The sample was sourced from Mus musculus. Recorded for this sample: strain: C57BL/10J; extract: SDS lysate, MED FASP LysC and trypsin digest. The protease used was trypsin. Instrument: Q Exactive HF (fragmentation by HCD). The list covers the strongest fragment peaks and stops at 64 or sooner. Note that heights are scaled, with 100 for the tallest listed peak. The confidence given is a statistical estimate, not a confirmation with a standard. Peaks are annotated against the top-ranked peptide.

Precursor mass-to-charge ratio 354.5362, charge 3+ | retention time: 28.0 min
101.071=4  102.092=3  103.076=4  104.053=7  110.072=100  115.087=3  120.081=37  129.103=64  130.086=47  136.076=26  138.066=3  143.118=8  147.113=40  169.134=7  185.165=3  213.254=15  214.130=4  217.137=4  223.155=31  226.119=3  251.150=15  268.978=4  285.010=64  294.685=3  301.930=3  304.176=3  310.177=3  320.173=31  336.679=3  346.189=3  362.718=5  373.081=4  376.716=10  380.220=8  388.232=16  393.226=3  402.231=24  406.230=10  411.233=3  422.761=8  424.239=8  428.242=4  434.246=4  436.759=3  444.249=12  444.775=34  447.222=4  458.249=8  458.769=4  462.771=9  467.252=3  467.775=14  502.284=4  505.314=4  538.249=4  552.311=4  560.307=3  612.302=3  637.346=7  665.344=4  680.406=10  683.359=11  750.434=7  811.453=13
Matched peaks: 147.113 = y(1) +K, 310.177 = y(2) +Y, 680.406 = y(5) +TRL, 811.453 = y(6) +M, 406.230 = y(6)++, 462.771 = y(7)++ +I, 251.150 = b(2) +HI, 320.173 = b(5)++ +MTR, 376.716 = b(6)++ +L, 458.249 = b(7)++ +Y, 129.103 = y(1)-H2O, 130.086 = y(1)-NH3, 223.155 = a(2), 502.284 = int. IMTR, 104.053 = immonium M, 110.072 = immonium H, 136.076 = immonium Y
Likeliest peptide: HIMTRLYK (secure)
Modifications: none; Molecular formula: C48H80N14O11S; Share of listed intensity explained: 52%; Bonds covered: 6 of 7; Organism: Mus musculus; Measured neutral mass: 1060.587 Da